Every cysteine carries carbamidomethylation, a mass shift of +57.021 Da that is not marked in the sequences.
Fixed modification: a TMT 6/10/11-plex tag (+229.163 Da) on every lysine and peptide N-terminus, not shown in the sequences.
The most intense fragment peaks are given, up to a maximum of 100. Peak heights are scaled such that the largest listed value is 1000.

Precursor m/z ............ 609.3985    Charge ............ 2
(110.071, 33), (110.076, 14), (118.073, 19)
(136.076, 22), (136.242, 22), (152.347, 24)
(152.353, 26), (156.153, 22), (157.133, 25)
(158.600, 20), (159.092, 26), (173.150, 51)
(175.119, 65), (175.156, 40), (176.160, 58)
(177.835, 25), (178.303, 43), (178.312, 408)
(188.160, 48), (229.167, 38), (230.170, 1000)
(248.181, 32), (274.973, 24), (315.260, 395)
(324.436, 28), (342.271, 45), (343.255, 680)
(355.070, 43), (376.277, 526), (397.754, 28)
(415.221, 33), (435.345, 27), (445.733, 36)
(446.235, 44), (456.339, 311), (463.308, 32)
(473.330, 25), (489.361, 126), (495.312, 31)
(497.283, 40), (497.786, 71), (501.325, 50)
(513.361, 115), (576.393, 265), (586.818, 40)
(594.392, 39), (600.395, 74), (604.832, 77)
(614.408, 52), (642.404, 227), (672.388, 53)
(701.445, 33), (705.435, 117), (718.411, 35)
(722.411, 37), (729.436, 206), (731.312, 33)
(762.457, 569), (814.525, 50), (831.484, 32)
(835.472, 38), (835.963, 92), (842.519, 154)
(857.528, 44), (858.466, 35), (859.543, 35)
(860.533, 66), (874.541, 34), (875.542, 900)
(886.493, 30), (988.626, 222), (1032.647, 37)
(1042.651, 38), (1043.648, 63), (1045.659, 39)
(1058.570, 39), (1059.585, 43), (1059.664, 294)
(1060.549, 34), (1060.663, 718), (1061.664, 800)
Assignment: ILGESIK
Confidence: near certain, 99%
Runners-up: none found
Molecular formula: C50[13C]8H102N10[15N]2O15 | Calculated mass: 1216.7797 Da | Share of listed intensity explained: 56% | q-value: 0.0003
Explained peaks: 230.170 = whole tag; 315.260 = a1; 343.255 = b1; 376.277 = y1; 456.339 = b2; 489.361 = y2; 513.361 = b3; 576.393 = y3; 600.395 = precursor-H2O^2; 614.408 = a4; 642.404 = b4; 701.445 = a5; 705.435 = y4; 729.436 = b5; 762.457 = y5; 814.525 = a6; 842.519 = b6; 857.528 = y6-H2O; 875.542 = y6

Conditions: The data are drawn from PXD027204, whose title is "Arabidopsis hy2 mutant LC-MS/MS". organism=Arabidopsis thaliana. The peptides result from digestion with trypsin. Setup: Orbitrap Fusion Lumos, HCD.